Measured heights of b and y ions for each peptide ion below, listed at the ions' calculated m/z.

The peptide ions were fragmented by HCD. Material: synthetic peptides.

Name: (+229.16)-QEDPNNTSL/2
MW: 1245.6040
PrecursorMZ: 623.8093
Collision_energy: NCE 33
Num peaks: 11
132.102 6 y1
219.134 25 y2
320.182 4 y3
358.229 4 b1
487.271 9 b2
602.298 100 b3
645.320 1 y6
699.351 6 b4
813.394 39 b5
927.437 23 b6
1028.485 8 b7

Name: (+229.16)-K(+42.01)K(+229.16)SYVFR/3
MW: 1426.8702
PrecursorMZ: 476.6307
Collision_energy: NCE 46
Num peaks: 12
175.119 100 y1
200.642 2 b1^2+
322.187 15 y2
379.270 15 b2^2+
400.276 27 b1
421.256 9 y3
422.786 41 b3^2+
504.318 28 b4^2+
514.808 6 y6^2+
553.852 4 b5^2+
584.319 7 y4
671.351 11 y5

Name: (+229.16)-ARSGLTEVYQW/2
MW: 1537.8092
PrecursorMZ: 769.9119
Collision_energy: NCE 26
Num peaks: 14
205.097 4 y1
333.156 8 y2
457.308 1 b2
472.772 13 b7^2+
496.219 4 y3
522.306 19 b8^2+
603.838 32 b9^2+
667.867 100 b10^2+
714.446 2 b5
815.494 1 b6
944.536 14 b7
1043.605 19 b8
1206.668 26 b9
1334.727 8 b10

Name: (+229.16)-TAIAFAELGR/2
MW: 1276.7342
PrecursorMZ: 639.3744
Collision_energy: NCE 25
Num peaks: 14
175.119 22 y1
232.140 6 y2
331.218 36 b1
345.224 100 y3
402.255 30 b2
515.339 31 b3
545.304 6 y5
586.376 21 b4
733.445 13 b5
763.410 22 y7
933.524 40 b7
947.531 17 y9
1046.608 6 b8
1103.630 7 b9

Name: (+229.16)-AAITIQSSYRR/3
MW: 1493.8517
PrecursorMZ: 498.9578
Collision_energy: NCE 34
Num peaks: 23
166.114 1 y2^2+
175.119 42 y1
247.645 3 y3^2+
291.161 3 y4^2+
301.207 8 b1
331.220 2 y2
334.677 9 y5^2+
372.244 27 b2
398.707 13 y6^2+
455.249 9 y7^2+
485.328 51 b3
505.773 8 y8^2+
562.315 6 y9^2+
581.315 9 y4
586.376 100 b4
597.833 17 y10^2+
660.877 35 b10^2+
668.347 20 y5
699.460 24 b5
796.406 12 y6
827.519 4 b6
909.490 2 y7
1010.538 2 y8

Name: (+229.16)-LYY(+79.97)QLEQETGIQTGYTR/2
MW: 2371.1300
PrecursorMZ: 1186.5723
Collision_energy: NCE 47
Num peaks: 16
175.119 45 y1
276.167 11 y2
343.254 100 b1
439.230 6 y3
496.251 15 y4
506.318 58 b2
597.299 11 y5
725.358 6 y6
749.347 23 b3
838.442 3 y7
877.406 28 b4
895.463 7 y8
990.490 8 b5
996.511 10 y9
1119.532 13 b6
1495.739 4 y13

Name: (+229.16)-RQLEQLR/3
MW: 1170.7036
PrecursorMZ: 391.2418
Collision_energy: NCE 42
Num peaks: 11
175.119 100 y1
193.639 25 b1^2+
288.203 25 y2
314.211 12 b3^2+
378.732 50 b4^2+
386.271 50 b1
416.262 38 y3
442.761 12 b5^2+
545.304 38 y4
658.388 12 y5
786.447 12 y6

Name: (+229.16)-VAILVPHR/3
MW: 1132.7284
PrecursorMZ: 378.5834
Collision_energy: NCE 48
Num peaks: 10
156.593 1 y2^2+
175.119 37 y1
205.119 1 y3^2+
312.178 11 y2
329.239 59 b1
400.276 100 b2
409.231 18 y3
508.299 1 y4
513.360 21 b3
626.444 1 b4